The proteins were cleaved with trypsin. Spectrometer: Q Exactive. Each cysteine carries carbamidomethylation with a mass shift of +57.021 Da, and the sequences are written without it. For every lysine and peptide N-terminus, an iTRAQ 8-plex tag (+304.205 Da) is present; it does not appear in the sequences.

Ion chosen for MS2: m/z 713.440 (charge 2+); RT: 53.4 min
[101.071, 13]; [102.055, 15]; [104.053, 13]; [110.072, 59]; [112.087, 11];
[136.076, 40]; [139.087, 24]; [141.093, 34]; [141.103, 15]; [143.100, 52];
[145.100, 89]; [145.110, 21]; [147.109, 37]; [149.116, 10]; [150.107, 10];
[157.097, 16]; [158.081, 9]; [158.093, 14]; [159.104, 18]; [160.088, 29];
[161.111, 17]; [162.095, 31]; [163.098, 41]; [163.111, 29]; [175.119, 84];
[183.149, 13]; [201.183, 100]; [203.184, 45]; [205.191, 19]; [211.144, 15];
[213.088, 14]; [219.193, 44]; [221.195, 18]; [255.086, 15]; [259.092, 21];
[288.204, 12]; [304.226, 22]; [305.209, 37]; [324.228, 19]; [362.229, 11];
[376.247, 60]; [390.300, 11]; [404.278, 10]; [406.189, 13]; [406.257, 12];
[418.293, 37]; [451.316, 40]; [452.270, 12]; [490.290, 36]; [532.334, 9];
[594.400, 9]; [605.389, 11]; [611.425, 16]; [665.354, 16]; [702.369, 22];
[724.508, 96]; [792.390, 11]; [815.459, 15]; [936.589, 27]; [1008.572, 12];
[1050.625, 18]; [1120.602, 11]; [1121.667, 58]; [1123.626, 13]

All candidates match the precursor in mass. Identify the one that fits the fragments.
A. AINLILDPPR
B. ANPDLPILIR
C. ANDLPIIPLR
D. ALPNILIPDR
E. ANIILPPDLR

Answer: B
Count of matched b and y ions: 3 for A, 10 for B, 8 for C, 3 for D and 6 for E.

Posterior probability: 0.99
Annotation:
- 175.119: y1
- 288.204: y2
- 611.425: y5
- 724.508: y6
- 936.589: y8
- 1050.625: y9
- 376.247: b1
- 490.290: b2
- 702.369: b4
- 815.459: b5
- 158.093: y1-NH3
- 594.400: y5-NH3
- 1008.572: b7-NH3
- 1121.667: b8-NH3
- 324.228: LPI internal
- 112.087: imm. R-NH3